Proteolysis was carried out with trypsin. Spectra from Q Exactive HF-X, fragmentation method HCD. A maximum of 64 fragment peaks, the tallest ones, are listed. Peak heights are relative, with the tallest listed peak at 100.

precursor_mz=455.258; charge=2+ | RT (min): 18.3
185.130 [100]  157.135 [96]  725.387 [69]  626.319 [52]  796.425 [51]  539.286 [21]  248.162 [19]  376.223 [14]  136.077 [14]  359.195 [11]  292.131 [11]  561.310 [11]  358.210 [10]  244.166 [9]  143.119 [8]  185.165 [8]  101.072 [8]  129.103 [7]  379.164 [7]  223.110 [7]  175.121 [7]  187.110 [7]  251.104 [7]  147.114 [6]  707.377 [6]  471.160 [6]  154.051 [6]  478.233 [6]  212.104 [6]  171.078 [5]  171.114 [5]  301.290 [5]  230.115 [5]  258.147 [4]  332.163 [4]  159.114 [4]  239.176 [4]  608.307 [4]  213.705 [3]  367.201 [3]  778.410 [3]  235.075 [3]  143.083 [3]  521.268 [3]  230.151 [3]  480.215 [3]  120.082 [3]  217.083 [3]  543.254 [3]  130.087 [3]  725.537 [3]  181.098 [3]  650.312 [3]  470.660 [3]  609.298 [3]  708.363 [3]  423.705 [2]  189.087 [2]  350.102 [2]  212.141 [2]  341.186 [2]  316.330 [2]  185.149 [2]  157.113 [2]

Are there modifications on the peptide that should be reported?
Modifications to report: none.

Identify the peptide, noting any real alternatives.
IAVSYQTK, probability 99%

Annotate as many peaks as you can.
147.114 y1
248.162 y2
376.223 y3
539.286 y4
626.319 y5
725.387 y6
796.425 y7
185.130 b2
129.103 y1-H2O
130.087 y1-NH3
230.151 y2-H2O
358.210 y3-H2O
359.195 y3-NH3
608.307 y5-H2O
609.298 y5-NH3
707.377 y6-H2O
708.363 y6-NH3
778.410 y7-H2O
157.135 a2
143.119 internal-AV-CO
159.114 internal-VS-CO
171.114 internal-AV
187.110 internal-VS
212.104 internal-QT-H2O
223.110 internal-SY-CO
230.115 internal-QT
251.104 internal-SY
258.147 internal-AVS
292.131 internal-YQ
379.164 internal-SYQ
478.233 internal-VSYQ
480.215 internal-SYQT
101.072 Imm-Q
136.077 Imm-Y

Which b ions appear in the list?
b2.

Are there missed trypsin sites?
None were missed.

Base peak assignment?
The peak at m/z 185.130 is b2: the first 2 residues (IA), charge 1+.